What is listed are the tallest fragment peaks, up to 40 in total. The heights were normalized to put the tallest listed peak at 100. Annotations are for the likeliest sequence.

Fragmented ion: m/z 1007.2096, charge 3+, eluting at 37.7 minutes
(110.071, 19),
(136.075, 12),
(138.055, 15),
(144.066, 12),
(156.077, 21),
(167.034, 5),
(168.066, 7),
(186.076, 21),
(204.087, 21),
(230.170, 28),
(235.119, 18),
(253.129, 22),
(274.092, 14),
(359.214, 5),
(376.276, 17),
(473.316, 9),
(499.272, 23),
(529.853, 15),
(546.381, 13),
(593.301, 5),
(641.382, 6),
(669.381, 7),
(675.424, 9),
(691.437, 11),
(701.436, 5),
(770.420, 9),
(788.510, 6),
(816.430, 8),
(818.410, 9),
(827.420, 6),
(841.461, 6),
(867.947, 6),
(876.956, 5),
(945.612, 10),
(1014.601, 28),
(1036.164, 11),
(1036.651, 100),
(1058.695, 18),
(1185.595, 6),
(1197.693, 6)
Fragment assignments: y1 376.276, y3 546.381, y4 675.424, y5 788.510, y7 1014.601, b5 945.612, b5^2+ 473.316, b6 1058.695, b6^2+ 529.853, HexNAc fragment 138.055, HexNAc fragment 144.066, HexNAc-2H2O 168.066, HexNAc-H2O 186.076, HexNAc 204.087, NeuAc-H2O 274.092, Y0^3+ 691.437, Y0^2+ 1036.651, tag ion 230.170
Best hit: (+229.16)-K(+229.16)SATVIPEIEGIK(+229.16), carrying O-linked sugar of composition HexNAc1Hex1NeuAc2 (+947.323 Da) at an undetermined site, probability 0.90
Precursor neutral mass: 3018.607 Da

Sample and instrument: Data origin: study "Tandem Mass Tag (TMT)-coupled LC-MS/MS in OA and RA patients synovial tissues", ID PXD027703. Organism of origin: Homo sapiens. Sample conditions: run type: fraction series; material: synovial tissue; mixed groups: rheumatoid arthritis pools and osteoarthritis pools; extract: high pH reversed-phase peptide fraction. Digested with trypsin. The instrument was Q Exactive, and the fragmentation method was HCD.